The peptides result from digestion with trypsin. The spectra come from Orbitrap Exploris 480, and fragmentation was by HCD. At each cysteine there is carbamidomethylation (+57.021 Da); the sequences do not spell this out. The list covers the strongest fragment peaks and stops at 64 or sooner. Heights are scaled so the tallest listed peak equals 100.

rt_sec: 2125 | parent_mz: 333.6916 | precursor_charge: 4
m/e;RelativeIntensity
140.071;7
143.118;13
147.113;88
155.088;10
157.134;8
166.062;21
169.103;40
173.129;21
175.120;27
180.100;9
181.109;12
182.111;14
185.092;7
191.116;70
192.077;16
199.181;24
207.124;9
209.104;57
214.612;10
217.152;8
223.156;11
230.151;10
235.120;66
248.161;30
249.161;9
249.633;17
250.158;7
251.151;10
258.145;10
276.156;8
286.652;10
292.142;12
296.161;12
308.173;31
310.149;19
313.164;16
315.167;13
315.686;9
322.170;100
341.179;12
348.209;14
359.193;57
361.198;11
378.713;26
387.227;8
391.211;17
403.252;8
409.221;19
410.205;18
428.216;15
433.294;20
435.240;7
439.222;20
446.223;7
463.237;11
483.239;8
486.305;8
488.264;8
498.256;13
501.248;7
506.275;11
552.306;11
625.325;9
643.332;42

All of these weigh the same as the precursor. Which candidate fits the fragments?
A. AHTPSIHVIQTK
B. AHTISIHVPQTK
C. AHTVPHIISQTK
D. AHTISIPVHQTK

C. Tally of matched b and y ions: 4 for A, 4 for B, 9 for C and 4 for D.

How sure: high
Ion assignments: 322.170 [b6++]; 147.113 [y1]; 235.120 [internal PH]; 359.193 [y3-NH3]; 209.104 [b2]; 643.332 [b6]; 248.161 [y2]; 378.713 [b7++]; 409.221 [b4]; 310.149 [b3]; 391.211 [b4-H2O]; 313.164 [b6-H2O++]; 181.109 [a2]; 292.142 [b3-H2O]; 506.275 [b5]; 223.156 [internal HI-CO]; 251.151 [internal HI]; 230.151 [y2-H2O]; 180.100 [y3-NH3++]; 625.325 [b6-H2O]; 207.124 [internal PH-CO]; 488.264 [b5-H2O]; 446.223 [y4-NH3]